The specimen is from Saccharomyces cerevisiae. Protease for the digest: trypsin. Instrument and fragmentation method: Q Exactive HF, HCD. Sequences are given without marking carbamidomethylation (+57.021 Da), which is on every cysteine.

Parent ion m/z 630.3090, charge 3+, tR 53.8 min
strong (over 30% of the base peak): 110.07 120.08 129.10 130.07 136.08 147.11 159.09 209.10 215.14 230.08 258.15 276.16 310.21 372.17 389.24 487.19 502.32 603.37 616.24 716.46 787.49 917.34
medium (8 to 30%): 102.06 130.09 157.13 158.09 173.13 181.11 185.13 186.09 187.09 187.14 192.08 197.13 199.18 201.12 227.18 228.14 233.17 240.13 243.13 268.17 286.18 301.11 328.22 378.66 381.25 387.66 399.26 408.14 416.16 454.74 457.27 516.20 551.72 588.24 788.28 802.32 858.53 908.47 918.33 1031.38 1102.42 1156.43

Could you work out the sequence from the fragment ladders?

For precursor m/z 630.3090 and charge 3+: neutral mass 1887.905 Da.

y series, read from the C-terminus, starting from water plus a proton (19.018):
y1 147.11: +128.09 = K
y2 276.16: +129.05 = E
y3 389.24: +113.08 = L/I
y4 502.32: +113.08 = L/I
y5 603.37: +101.05 = T
y6 716.46: +113.09 = L/I
y7 787.49: +71.03 = A
y8 858.53: +71.04 = A
Gap between the last y ion and the whole peptide (MH+): 1030.38 = a stretch of undetermined residues

Reading from the N-terminal end, the b series starts at a proton (1.007):
b2 209.10: +208.09 = a gap that fits A + H (order open)
b3 372.17: +163.07 = Y
b4 487.19: +115.02 = D
b5 616.24: +129.05 = E
b6 802.32: +186.08 = W
b7 917.34: +115.02 = D
b8 1031.38: +114.04 = N
b9 1102.42: +71.04 = A

What the steps support is [208.09 Da]YDEWDNAALTLLEK; they leave the rest open. Each L may be isoleucine.

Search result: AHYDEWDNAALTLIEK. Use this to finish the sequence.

The gap of 208.09 is AH, calculated 208.096.
Its calculated mass is 1887.900 Da, and the precursor gives 1887.905.

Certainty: 0.99
Fragment ions:
147.11: y1
276.16: y2
389.24: y3
502.32: y4
603.37: y5
716.46: y6
787.49: y7
858.53: y8
209.10: b2
372.17: b3
487.19: b4
616.24: b5
802.32: b6
917.34: b7
1031.38: b8
516.20: b8(2+)
1102.42: b9
551.72: b9(2+)
129.10: y1-H2O
130.09: y1-NH3
258.15: y2-H2O
1156.43: b10-NH3
181.11: a2
588.24: a5
157.13: int AL-CO
158.09: int NA-CO
185.13: int AL
186.09: int NA
187.14: int LT-CO
197.13: int LT-H2O
199.18: int LI-CO
215.14: int LT
227.18: int LI
230.08: int DN
243.13: int IE
268.17: int ALT-H2O
286.18: int ALT
301.11: int DNA
310.21: int LTL-H2O
328.22: int LTL
399.26: int ALTL
408.14: int YDE
416.16: int HYD
457.27: int TLIE
102.06: imm E
110.07: imm H
136.08: imm Y
159.09: imm W